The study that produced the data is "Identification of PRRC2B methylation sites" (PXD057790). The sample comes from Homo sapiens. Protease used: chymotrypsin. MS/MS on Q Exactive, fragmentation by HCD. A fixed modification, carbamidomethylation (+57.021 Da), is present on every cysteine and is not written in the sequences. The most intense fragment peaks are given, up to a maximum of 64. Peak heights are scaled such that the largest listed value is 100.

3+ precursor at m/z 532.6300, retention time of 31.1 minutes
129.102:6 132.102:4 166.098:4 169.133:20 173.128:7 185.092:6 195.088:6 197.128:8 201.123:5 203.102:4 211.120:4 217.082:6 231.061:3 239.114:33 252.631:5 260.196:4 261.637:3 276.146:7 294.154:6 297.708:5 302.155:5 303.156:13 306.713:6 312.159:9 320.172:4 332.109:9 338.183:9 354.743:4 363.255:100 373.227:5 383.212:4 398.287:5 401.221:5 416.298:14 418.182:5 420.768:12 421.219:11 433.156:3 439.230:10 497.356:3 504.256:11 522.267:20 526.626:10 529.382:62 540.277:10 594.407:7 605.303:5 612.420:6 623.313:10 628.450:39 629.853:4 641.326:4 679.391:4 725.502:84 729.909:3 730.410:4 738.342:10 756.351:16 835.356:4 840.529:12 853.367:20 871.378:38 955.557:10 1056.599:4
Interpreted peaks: [(132.102, "y1"), (169.133, "PV-28 internal"), (173.128, "TV-28 internal"), (185.092, "TT-18 internal"), (197.128, "PV internal"), (201.123, "TV internal"), (203.102, "TT internal"), (211.120, "a2"), (217.082, "TD internal"), (231.061, "DD internal"), (239.114, "b2"), (260.196, "y2"), (261.637, "b5-18^2+"), (312.159, "b6-18^2+"), (320.172, "b3-18"), (332.109, "TDD internal"), (338.183, "b3"), (354.743, "y6-17^2+"), (363.255, "y6^2+"), (398.287, "y3-18"), (416.298, "y3"), (420.768, "y7^2+"), (421.219, "b4-18"), (433.156, "TTDD internal"), (439.230, "b4"), (497.356, "VIRK internal"), (522.267, "b5-18"), (526.626, "p-18^3+"), (529.382, "y4"), (540.277, "b5"), (594.407, "PVIRK internal"), (623.313, "b6-18"), (628.450, "y5"), (629.853, "y11^2+"), (641.326, "b6"), (679.391, "y12^2+"), (725.502, "y6"), (729.909, "y13^2+"), (730.410, "y13^2+ isotope"), (738.342, "b7-18"), (756.351, "b7"), (840.529, "y7"), (853.367, "b8-18"), (871.378, "b8"), (955.557, "y8"), (1056.599, "y9")]
Match: HTVTTTDDPVIRKL [99%]
Precursor error: +0.2 ppm
Backbone bonds with an ion: 13 of 13
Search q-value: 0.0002
From protein: Eukaryotic translation initiation factor 3 subunit D (EIF3D, O15371)
Position in protein: 225-238
Protein's organism: Homo sapiens